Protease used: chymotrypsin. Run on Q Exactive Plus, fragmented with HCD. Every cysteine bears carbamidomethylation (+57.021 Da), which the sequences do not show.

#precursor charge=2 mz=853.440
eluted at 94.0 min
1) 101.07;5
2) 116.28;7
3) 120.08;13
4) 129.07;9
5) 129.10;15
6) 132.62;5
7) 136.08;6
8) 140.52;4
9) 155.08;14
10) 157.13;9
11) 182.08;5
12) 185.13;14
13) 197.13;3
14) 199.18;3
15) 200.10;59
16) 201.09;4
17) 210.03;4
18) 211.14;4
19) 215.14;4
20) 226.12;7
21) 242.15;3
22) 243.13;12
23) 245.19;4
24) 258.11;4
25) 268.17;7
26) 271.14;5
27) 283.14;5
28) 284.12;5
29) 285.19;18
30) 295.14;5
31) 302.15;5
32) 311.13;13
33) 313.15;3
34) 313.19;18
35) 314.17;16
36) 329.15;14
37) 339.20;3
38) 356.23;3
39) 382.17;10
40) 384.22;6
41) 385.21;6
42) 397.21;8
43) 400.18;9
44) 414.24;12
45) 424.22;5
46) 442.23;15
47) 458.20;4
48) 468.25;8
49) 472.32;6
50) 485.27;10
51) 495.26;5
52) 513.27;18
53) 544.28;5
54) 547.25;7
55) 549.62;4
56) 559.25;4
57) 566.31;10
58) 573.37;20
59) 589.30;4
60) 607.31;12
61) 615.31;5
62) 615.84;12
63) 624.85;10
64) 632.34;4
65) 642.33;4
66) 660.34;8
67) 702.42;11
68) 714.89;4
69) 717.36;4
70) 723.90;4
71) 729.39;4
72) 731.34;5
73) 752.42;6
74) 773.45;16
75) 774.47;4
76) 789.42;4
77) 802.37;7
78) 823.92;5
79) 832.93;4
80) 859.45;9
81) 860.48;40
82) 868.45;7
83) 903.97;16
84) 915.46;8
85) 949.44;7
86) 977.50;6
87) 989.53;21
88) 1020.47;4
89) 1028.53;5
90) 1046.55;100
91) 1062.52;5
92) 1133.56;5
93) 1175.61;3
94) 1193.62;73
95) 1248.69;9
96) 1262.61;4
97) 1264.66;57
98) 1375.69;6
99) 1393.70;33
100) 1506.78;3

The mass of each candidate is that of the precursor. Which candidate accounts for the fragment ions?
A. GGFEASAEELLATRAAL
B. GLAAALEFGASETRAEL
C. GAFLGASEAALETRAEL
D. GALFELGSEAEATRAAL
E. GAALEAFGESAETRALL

Option: E; peptide: GAALEAFGESAETRALL. The matched b and y ions number 0 for A, 4 for B, 2 for C, 3 for D and 20 for E.

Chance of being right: 99%
Ions assigned: 1046.55 = y(10)+, 1193.62 = y(11)+, 200.10 = b(3)+, 1264.66 = y(12)+, 860.48 = y(8)+, 1393.70 = y(13)+, 989.53 = y(9)+, 573.37 = y(5)+, 313.19 = b(4)+, 285.19 = a(4)+, 513.27 = b(6)+, 773.45 = y(7)+, 314.17 = internal ALE, 442.23 = b(5)+, 185.13 = internal AL, 120.08 = immonium F, 243.13 = internal LE, 414.24 = a(5)+, 702.42 = y(6)+, 485.27 = a(6)+, 157.13 = internal AL-CO, 129.07 = b(2)+, 660.34 = b(7)+, 472.32 = y(4)+, 1375.69 = y(13)-H2O+, 385.21 = internal AALE, 101.07 = a(2)+, 1028.53 = y(10)-H2O+, 495.26 = b(6)-H2O+, 424.22 = b(5)-H2O+, 789.42 = y(15)++, 632.34 = a(7)+, 215.14 = internal LE-CO, 201.09 = internal EA, 245.19 = y(2)+, 717.36 = b(8)+, 642.33 = b(7)-H2O+, 1506.78 = y(14)+, 1175.61 = y(11)-H2O+